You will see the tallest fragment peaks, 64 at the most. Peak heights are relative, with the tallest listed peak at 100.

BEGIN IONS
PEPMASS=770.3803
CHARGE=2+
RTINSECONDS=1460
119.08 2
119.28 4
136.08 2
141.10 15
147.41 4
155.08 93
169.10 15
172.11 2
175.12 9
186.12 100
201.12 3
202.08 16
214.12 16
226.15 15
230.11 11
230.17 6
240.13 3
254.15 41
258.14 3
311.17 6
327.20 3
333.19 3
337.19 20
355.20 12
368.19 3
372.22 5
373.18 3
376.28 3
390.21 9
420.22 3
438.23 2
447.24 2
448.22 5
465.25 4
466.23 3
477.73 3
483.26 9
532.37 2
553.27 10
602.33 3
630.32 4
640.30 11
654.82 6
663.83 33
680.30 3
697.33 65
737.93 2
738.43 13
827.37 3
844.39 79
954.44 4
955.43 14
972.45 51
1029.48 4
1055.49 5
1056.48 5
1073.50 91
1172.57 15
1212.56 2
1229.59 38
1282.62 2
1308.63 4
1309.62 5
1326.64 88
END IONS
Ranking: {"NVPGVTQFGSYGGTR": "very high, 99%"}
Elemental formula: C67H102N20O22
Monoisotopic mass: 1538.7478 Da
Backbone bonds with an ion: 12 of 14
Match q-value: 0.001
Precursor neutral mass: 1538.746 Da
Residues whose order the peaks leave open: N1-V2, G13-T14
Peak labels: 136.08 [immonium Y]; 155.08 [PG internal]; 175.12 [y1]; 186.12 [a2]; 201.12 [VT internal]; 214.12 [b2]; 230.11 [TQ internal]; 240.13 [GVT-H2O internal]; 254.15 [VPG internal]; 258.14 [GVT internal]; 311.17 [b3]; 333.19 [y3]; 355.20 [PGVT internal]; 368.19 [b4]; 373.18 [y4-NH3]; 390.21 [y4]; 477.73 [y9-H2O++]; 483.26 [PGVTQ internal]; 553.27 [y5]; 630.32 [PGVTQF internal]; 640.30 [y6]; 654.82 [y13-H2O++]; 663.83 [y13++]; 680.30 [y7-NH3]; 697.33 [y7]; 827.37 [y8-NH3]; 844.39 [y8]; 954.44 [y9-H2O]; 955.43 [y9-NH3]; 972.45 [y9]; 1055.49 [y10-H2O]; 1056.48 [y10-NH3]; 1073.50 [y10]; 1172.57 [y11]; 1212.56 [y12-NH3]; 1229.59 [y12]; 1308.63 [y13-H2O]; 1309.62 [y13-NH3]; 1326.64 [y13]

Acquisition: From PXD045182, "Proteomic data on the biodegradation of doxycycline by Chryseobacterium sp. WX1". Organism(s): Chryseobacterium sp. P567. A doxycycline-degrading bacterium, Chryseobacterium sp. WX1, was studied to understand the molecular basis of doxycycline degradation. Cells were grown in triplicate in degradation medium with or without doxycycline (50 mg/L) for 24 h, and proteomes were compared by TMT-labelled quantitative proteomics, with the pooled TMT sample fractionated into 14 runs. Conditions of this sample: strain: WX1; material: cells; time: 24 h; medium: doxycycline degradation medium. Proteins were cut into peptides with trypsin. The spectra come from Orbitrap Exploris 480, and fragmentation was by HCD.